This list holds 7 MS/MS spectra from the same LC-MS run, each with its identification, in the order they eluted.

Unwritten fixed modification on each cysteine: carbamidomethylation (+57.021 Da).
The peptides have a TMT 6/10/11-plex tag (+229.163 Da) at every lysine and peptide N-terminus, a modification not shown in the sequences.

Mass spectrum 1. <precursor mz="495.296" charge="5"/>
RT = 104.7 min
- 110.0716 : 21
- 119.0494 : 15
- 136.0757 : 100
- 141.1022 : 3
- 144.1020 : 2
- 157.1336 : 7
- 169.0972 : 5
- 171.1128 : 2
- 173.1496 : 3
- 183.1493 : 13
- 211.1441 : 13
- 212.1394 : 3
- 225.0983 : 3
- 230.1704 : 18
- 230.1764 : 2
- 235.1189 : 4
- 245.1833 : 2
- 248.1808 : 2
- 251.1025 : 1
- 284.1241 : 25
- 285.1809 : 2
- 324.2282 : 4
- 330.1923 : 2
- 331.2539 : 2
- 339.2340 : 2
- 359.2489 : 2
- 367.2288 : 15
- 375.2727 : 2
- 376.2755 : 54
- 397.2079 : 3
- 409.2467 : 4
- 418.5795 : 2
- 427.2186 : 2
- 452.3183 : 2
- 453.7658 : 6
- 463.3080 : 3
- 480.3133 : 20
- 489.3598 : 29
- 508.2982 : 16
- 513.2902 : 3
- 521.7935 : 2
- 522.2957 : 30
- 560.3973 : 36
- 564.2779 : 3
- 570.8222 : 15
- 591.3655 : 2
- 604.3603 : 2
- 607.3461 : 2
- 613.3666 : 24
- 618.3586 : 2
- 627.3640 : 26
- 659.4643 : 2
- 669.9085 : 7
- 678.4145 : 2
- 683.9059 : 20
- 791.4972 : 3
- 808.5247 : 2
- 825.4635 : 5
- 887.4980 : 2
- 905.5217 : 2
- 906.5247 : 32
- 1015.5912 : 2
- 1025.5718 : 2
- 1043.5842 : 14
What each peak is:
- Imm-H, 110.0716
- Imm-Y, 136.0757
- internal PA-CO, 141.1022
- internal PA, 169.0972
- internal VA, 171.1128
- internal LP-CO, 183.1493
- internal LP, 211.1441
- whole tag, 230.1704
- internal HP, 235.1189
- y2^2, 245.1833
- internal PAD, 284.1241
- internal PII, 324.2282
- a1, 339.2340
- y1-NH3, 359.2489
- b1, 367.2288
- y1, 376.2755
- internal IPAD, 397.2079
- b9^3, 418.5795
- internal PTLD, 427.2186
- a2, 452.3183
- b6^2, 453.7658
- b2, 480.3133
- y2, 489.3598
- b7-H2O^2, 513.2902
- b7^2, 522.2957
- y3, 560.3973
- internal PTLDH, 564.2779
- b8^2, 570.8222
- internal PIIPAD, 607.3461
- b9-H2O^2, 618.3586
- b9^2, 627.3640
- y4, 659.4643
- b4, 678.4145
- b10^2, 683.9059
- b5, 791.4972
- b13^2, 825.4635
- b6, 906.5247
- a7, 1015.5912
- b7-H2O, 1025.5718
- b7, 1043.5842
Top candidate: HLPTLDHPIIPADYVAIK with an M+1 precursor
Estimated probability: 99%
Formula: C111[13C]8H189N25[15N]2O29
Calculated mass: 2470.4354 Da
Matched intensity: 83%
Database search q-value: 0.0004
Stretches of unproven order: P3-T4, P11-D13

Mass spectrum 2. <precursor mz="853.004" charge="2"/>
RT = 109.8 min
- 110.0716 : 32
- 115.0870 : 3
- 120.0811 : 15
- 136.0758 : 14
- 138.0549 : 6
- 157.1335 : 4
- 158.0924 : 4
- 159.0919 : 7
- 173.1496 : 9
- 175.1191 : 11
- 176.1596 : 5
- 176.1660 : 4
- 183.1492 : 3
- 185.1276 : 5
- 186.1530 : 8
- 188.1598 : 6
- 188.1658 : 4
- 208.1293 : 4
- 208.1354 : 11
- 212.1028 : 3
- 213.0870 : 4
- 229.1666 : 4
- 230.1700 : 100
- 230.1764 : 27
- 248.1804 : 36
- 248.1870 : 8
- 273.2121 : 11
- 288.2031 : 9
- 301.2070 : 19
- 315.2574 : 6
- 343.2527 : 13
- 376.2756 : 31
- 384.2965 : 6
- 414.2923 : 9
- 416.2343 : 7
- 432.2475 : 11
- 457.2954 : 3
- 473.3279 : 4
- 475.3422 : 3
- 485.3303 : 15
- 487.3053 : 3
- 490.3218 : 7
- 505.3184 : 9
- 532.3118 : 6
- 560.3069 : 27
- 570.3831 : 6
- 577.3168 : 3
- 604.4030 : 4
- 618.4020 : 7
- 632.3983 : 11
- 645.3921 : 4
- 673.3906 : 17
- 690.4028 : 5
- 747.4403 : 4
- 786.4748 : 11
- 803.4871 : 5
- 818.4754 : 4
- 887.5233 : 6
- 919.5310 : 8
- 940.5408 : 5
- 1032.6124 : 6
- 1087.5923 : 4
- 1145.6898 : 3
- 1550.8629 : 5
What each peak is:
- whole tag, 230.1700
- a1, 273.2121
- b1, 301.2070
- y1, 376.2756
- b2, 432.2475
- y2-H2O, 487.3053
- y2, 505.3184
- a3, 532.3118
- b3, 560.3069
- y3, 618.4020
- a4, 645.3921
- b4, 673.3906
- y4, 747.4403
- b5, 786.4748
- y5, 818.4754
- b6, 887.5233
- y6, 919.5310
- b7-H2O, 940.5408
- y7, 1032.6124
- b8, 1087.5923
- y8, 1145.6898
Top candidate: AMQLLTAEIEK
Estimated probability: 99%
Formula: C70[13C]8H135N15[15N]2O22S
Calculated mass: 1703.9897 Da
Matched intensity: 45%
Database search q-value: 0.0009
Termini: one end was not made by the enzyme
Stretches of unproven order: none

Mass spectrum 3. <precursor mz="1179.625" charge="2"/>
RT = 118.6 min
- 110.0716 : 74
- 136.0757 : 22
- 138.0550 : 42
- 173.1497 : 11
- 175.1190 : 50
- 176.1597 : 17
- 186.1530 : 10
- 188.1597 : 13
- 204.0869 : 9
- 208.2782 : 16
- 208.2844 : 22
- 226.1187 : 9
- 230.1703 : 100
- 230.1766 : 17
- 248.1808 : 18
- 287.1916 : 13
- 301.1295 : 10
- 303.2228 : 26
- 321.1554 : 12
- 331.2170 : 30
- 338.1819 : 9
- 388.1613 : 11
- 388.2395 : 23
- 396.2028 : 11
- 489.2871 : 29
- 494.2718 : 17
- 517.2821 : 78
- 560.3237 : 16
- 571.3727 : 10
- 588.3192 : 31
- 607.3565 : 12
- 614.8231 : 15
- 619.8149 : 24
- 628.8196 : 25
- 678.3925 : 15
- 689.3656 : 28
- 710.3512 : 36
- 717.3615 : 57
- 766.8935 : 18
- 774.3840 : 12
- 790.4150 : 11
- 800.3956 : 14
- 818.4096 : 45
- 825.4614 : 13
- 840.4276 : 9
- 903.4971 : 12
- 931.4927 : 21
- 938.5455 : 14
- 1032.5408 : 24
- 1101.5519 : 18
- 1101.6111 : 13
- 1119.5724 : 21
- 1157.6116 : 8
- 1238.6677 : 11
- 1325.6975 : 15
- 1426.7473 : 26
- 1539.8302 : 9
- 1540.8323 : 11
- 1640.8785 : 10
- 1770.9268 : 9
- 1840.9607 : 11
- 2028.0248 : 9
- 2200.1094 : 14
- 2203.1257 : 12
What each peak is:
- Imm-H, 110.0716
- Imm-Y, 136.0757
- y1, 175.1190
- whole tag, 230.1703
- internal HY, 301.1295
- a1, 303.2228
- y2-NH3, 321.1554
- b1, 331.2170
- y2, 338.1819
- internal SHY, 388.1613
- b2, 388.2395
- a3, 489.2871
- y4, 494.2718
- b3, 517.2821
- a4, 560.3237
- b4, 588.3192
- y5, 607.3565
- b10-H2O^2, 619.8149
- b10^2, 628.8196
- y6, 678.3925
- a5, 689.3656
- b11^2, 710.3512
- b5, 717.3615
- b12^2, 766.8935
- a6, 790.4150
- b6-H2O, 800.3956
- b6, 818.4096
- y7, 825.4614
- b13^2, 840.4276
- a7, 903.4971
- b7, 931.4927
- y8, 938.5455
- b8, 1032.5408
- y9, 1101.6111
- b9, 1119.5724
- y10, 1238.6677
- y11, 1325.6975
- y12, 1426.7473
- y13, 1539.8302
- y13 isotope, 1540.8323
- y14, 1640.8785
- y16, 1840.9607
Top candidate: TGEAETITSHYLFALGVYR with an M+1 precursor
Estimated probability: 99%
Formula: C105[13C]4H166N25[15N]O32
Calculated mass: 2356.2266 Da
Matched intensity: 77%
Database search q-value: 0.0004
Stretches of unproven order: G16-V17

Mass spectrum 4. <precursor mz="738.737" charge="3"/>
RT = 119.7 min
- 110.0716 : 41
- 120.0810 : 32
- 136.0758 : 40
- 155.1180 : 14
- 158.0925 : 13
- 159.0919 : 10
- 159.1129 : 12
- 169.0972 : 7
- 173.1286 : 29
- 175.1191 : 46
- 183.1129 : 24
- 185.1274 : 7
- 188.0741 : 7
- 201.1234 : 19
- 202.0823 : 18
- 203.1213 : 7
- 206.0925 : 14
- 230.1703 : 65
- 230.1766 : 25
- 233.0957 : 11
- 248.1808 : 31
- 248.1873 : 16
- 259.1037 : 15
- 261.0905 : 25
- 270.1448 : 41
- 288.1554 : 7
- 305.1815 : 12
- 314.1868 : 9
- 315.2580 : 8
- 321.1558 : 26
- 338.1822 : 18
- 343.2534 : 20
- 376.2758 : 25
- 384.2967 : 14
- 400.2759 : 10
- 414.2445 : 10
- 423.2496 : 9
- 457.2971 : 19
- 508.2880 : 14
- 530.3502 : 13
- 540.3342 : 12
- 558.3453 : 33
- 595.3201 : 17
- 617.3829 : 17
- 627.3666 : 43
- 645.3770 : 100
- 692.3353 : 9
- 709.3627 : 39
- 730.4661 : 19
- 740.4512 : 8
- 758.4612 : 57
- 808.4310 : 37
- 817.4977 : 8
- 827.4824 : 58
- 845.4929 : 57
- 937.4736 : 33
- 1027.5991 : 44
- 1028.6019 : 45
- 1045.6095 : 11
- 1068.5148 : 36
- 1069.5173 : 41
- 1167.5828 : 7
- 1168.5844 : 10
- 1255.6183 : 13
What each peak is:
- Imm-Y, 136.0758
- y1-NH3, 158.0925
- internal SL-CO, 173.1286
- y1, 175.1191
- internal SL-H2O, 183.1129
- internal SL, 201.1234
- internal NS, 202.0823
- whole tag, 230.1703
- internal ME-CO, 233.0957
- internal NSG, 259.1037
- internal ME, 261.0905
- internal SLS-H2O, 270.1448
- internal SLS, 288.1554
- a1, 315.2580
- y2-NH3, 321.1558
- y2, 338.1822
- b1, 343.2534
- b2, 400.2759
- b3, 457.2971
- y4, 508.2880
- a4, 530.3502
- b4-H2O, 540.3342
- b4, 558.3453
- y5, 595.3201
- a5, 617.3829
- b5-H2O, 627.3666
- b5, 645.3770
- y6-NH3, 692.3353
- y6, 709.3627
- a6, 730.4661
- b6-H2O, 740.4512
- b6, 758.4612
- y7, 808.4310
- a7, 817.4977
- b7-H2O, 827.4824
- b7, 845.4929
- y8, 937.4736
- b9-H2O, 1027.5991
- b9-H2O isotope, 1028.6019
- b9, 1045.6095
- y9, 1068.5148
- y9 isotope, 1069.5173
- y10, 1167.5828
- y10 isotope, 1168.5844
Top candidate: LGGTSLSLSVMEVNSGIYR with an M+2 precursor
Estimated probability: 99%
Formula: C93[13C]4H163N24[15N]O31S
Calculated mass: 2211.1772 Da
Matched intensity: 79%
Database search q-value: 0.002
Stretches of unproven order: L8-S9, G16-I17

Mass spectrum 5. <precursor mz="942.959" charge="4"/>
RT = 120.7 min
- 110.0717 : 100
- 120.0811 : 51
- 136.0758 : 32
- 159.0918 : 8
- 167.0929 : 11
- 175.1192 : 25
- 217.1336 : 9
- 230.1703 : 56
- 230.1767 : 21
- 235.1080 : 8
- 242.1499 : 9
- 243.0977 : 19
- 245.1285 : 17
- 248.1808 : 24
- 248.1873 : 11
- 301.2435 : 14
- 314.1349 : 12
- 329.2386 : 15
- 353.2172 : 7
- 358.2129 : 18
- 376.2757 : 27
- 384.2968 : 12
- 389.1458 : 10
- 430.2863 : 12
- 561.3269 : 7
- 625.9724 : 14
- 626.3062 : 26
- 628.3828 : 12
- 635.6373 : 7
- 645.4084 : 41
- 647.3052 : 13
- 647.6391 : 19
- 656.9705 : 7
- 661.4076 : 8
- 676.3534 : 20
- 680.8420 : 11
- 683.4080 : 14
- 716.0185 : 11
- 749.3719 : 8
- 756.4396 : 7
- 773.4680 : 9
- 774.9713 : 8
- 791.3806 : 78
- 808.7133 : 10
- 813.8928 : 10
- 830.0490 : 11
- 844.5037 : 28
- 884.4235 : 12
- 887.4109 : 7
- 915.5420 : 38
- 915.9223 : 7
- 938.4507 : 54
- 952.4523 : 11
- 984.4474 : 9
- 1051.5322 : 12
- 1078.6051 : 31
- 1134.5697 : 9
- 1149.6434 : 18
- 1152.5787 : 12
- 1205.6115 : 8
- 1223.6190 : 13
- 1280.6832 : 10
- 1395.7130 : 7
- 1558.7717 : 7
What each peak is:
- Imm-H, 110.0717
- Imm-F, 120.0811
- Imm-Y, 136.0758
- y1, 175.1192
- internal PF-CO, 217.1336
- whole tag, 230.1703
- internal AY, 235.1080
- internal IQ, 242.1499
- internal PF, 245.1285
- a1, 301.2435
- b1, 329.2386
- internal PFL, 358.2129
- b2, 430.2863
- b3, 561.3269
- y5-NH3, 628.3828
- y5, 645.4084
- b4, 676.3534
- b10^2, 680.8420
- b11^2, 749.3719
- y6-NH3, 756.4396
- y6, 773.4680
- b5, 791.3806
- b12^2, 813.8928
- y7, 844.5037
- b13^2, 887.4109
- y8, 915.5420
- b14^2, 915.9223
- b6, 938.4507
- b15^2, 984.4474
- b7, 1051.5322
- y9, 1078.6051
- b8-H2O, 1134.5697
- y10, 1149.6434
- b8, 1152.5787
- b9-H2O, 1205.6115
- b9, 1223.6190
- y11, 1280.6832
- y12, 1395.7130
- y13, 1558.7717
Top candidate: VTMDDFLTAHHEM(+15.99)GHIQYDMAYAAQPFLLR with an M+2 precursor
Estimated probability: 99%
Formula: C166[13C]4H253N42[15N]O48S3
Calculated mass: 3765.7945 Da
Matched intensity: 72%
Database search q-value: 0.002
Stretches of unproven order: I16-Q17, P26-L29

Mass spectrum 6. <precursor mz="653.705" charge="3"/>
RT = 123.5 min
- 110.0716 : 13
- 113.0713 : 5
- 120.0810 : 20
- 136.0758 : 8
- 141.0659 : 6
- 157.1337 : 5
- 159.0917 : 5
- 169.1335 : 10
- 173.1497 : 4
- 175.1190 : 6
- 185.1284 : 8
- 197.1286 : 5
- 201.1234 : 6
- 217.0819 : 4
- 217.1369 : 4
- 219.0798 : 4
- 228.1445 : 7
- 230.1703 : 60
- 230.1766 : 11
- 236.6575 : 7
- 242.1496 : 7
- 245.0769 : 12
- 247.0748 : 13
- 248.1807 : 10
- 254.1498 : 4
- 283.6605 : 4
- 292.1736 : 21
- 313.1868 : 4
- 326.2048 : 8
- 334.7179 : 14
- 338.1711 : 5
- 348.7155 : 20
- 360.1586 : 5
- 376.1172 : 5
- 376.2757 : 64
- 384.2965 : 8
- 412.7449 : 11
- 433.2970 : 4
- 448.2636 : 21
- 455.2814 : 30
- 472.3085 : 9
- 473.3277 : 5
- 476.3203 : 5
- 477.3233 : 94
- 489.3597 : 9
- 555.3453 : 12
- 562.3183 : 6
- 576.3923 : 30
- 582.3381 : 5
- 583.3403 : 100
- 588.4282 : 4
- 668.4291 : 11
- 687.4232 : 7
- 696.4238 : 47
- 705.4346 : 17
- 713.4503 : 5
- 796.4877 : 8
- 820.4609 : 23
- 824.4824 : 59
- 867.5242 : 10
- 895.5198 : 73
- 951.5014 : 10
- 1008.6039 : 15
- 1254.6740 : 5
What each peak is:
- internal AL-CO, 157.1337
- internal AL, 185.1284
- internal VT, 201.1234
- internal DE-CO, 217.0819
- internal MD-CO, 219.0798
- whole tag, 230.1703
- internal QI, 242.1496
- internal DE, 245.0769
- internal MD, 247.0748
- internal IQA, 313.1868
- internal LMD, 360.1586
- internal MDE, 376.1172
- y1, 376.2757
- b2, 455.2814
- y2, 477.3233
- a3, 555.3453
- y3, 576.3923
- b3, 583.3403
- a4, 668.4291
- y4-H2O, 687.4232
- b4, 696.4238
- y4, 705.4346
- a5, 796.4877
- y5, 820.4609
- b5, 824.4824
- a6, 867.5242
- b6, 895.5198
- y6, 951.5014
- b7, 1008.6039
- b9, 1254.6740
Top candidate: PQQIQALMDEVTK
Estimated probability: 99%
Formula: C80[13C]8H149N19[15N]2O26S
Calculated mass: 1958.0912 Da
Matched intensity: 72%
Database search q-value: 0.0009
Stretches of unproven order: P1-Q2

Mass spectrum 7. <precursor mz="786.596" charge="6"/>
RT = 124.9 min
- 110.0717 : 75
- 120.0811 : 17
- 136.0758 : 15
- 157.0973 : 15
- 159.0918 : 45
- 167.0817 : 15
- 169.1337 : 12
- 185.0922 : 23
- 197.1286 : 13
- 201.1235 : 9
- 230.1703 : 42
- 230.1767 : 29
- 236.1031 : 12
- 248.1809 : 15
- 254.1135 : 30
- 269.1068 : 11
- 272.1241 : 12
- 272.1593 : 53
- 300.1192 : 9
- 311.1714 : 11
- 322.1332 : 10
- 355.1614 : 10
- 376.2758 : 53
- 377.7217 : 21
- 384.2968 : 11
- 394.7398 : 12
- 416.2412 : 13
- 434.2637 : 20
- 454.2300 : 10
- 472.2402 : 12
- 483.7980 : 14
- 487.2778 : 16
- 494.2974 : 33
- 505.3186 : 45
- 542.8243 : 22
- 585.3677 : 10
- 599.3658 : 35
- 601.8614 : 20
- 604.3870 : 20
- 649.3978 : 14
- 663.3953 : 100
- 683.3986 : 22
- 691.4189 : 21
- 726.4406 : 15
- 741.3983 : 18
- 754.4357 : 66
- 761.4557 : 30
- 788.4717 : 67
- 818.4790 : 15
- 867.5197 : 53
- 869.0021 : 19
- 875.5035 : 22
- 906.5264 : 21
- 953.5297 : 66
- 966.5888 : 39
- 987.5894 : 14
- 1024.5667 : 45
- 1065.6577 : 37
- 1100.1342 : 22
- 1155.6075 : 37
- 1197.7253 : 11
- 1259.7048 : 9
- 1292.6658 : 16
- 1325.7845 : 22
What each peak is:
- internal PS-CO, 157.0973
- Imm-W, 159.0918
- internal PS-H2O, 167.0817
- internal PV-CO, 169.1337
- internal PS, 185.0922
- internal PV, 197.1286
- internal IS, 201.1235
- whole tag, 230.1703
- internal PSS-H2O, 254.1135
- internal PSS, 272.1241
- internal PVN, 311.1714
- y1, 376.2758
- y5^2, 394.7398
- internal PSSTV, 472.2402
- b5^2, 494.2974
- y2, 505.3186
- b6^2, 542.8243
- b7^2, 599.3658
- y3, 604.3870
- b8^2, 663.3953
- y4, 691.4189
- b10^2, 761.4557
- y5, 788.4717
- b11^2, 818.4790
- b12^2, 869.0021
- y6, 875.5035
- b13-NH3^2, 953.5297
- b5, 987.5894
- b7, 1197.7253
- y10, 1259.7048
- b8, 1325.7845
Top candidate: SKPSEPIQPVNTWEISSLPSSTVTSETLPSSLSPSVEK with an M+1 precursor
Estimated probability: 90%
Formula: C200[13C]12H345N46[15N]3O70
Calculated mass: 4712.5256 Da
Matched intensity: 52%
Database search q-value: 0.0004
Stretches of unproven order: S1-E5, P9-V10, W13-L28, P29-L32

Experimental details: The sample was sourced from Homo sapiens. Conditions of this sample: run type: fraction series; material: cells; fraction: 6. The protease here was trypsin. Instrument used: Q Exactive HF. Fragmentation used: HCD.